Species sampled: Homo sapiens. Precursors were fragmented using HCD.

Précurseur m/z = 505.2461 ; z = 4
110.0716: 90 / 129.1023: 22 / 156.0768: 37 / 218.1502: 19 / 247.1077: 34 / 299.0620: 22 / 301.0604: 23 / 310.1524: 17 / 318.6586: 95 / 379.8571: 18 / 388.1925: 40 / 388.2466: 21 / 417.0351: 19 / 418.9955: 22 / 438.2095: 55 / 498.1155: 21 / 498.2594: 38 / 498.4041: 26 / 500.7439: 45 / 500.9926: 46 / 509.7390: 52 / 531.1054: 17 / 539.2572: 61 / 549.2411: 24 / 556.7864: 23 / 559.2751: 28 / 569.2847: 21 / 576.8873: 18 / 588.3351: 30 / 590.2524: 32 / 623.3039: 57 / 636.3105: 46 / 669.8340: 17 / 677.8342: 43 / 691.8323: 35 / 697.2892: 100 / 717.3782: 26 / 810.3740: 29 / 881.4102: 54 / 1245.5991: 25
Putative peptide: [Gln->pyro-Glu]-QRQGEDLAHVQHPTGAGPH [high, 99%]
Mods: cyclisation to pyroglutamate on the N-terminus; Theoretical neutral mass: 2016.9514 Da; Matched intensity: 60%; Backbone bonds with an ion: 11 of 18; Source protein: Transmembrane protein 51 (TMEM51, Q9NW97); Location: 91-109; Protein's organism: Homo sapiens; Precursor neutral mass: 2016.955 Da; Residues the ladder does not order: Q1-D6, G15-A16, G17-P18
Peak annotations:
* 156.0768 = y1+
* 310.1524 = y3+
* 438.2095 = y5+
* 539.2572 = y6+
* 636.3105 = y7+
* 318.6586 = y7++
* 569.2847 = y11++
* 379.8571 = y11+++
* 697.2892 = b6+
* 810.3740 = b7+
* 881.4102 = b8+
* 509.7390 = b9++
* 559.2751 = b10++
* 1245.5991 = b11+
* 623.3039 = b11++
* 691.8323 = b12++
* 500.9926 = prec-NH3++++
* 110.0716 = immonium H